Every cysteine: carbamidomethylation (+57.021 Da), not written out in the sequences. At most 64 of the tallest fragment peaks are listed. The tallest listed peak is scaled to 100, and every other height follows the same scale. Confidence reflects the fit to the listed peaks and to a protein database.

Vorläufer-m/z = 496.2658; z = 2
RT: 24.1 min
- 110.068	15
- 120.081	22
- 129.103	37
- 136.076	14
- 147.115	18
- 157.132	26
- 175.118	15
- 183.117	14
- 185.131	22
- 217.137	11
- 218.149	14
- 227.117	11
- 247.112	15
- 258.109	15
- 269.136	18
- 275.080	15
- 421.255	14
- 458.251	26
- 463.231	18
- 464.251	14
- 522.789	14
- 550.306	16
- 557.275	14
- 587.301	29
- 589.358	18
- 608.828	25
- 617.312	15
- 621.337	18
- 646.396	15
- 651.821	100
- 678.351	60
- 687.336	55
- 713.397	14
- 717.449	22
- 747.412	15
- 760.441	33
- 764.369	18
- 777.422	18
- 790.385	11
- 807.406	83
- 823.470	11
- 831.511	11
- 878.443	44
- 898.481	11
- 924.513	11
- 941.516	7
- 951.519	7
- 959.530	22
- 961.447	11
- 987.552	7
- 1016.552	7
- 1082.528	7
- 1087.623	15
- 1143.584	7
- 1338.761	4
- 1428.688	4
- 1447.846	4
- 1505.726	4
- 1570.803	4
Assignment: LAEGAEFVR
Certainty: 99%
Elemental formula: C44H70N12O14
Calculated monoisotopic mass: 990.5134 Da
Intensity explained: 30%
Labelled peaks:
y7	807.406
y6	678.351
y8	878.443
a2	157.132
immonium F	120.081
b2	185.131
y5	621.337
y4	550.306
y1	175.118
int. AEG	258.109
y3	421.255
y7-NH3	790.385

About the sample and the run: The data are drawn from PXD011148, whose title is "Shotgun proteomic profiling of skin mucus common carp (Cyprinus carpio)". The biological source of the sample is Cyprinus carpio. Sample conditions: material: skin mucus; treatment: Ichthyophthirius multifiliis exposure by cohabitation; time: 1 day post-exposure; group: exposed 1 day. The protease here was trypsin. Acquisition was done on TripleTOF 5600.